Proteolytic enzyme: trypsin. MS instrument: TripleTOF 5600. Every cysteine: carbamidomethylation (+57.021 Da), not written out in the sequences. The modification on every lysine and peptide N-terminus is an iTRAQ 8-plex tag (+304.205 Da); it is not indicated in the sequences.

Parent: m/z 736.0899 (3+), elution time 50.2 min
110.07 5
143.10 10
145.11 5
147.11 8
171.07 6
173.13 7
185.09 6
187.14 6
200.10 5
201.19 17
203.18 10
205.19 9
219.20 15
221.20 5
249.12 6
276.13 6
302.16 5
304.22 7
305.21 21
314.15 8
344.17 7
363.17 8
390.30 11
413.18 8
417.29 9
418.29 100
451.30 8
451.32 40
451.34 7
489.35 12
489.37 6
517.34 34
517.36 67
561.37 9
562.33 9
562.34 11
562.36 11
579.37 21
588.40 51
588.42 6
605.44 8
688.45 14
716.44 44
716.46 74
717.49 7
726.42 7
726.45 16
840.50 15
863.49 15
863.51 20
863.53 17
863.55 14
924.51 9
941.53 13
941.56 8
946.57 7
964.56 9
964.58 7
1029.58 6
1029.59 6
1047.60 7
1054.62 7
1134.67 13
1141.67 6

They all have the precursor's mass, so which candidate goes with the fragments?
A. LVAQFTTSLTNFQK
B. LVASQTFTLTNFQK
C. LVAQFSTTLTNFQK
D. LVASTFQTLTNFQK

A, sequence LVAQFTTSLTNFQK. The matched b and y ions number 13 for A, 9 for B, 11 for C and 9 for D.

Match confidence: 99%
Annotated peaks: 418.29: b1; 716.46: b4; 517.36: b2; 588.40: b3; 451.32: y1; 305.21: whole tag; 579.37: y2; 863.53: b5; 726.45: y3; 840.50: y4; 941.53: y5; 562.34: y2-NH3; 390.30: a1; 562.33: y7-H2O^2+; 924.51: y5-NH3; 561.37: y2-H2O; 1047.60: b7-H2O; 964.58: b6; 1054.62: y6; 946.57: b6-H2O; 276.13: internal QF; 249.12: internal FT; 489.37: a2; 1141.67: y7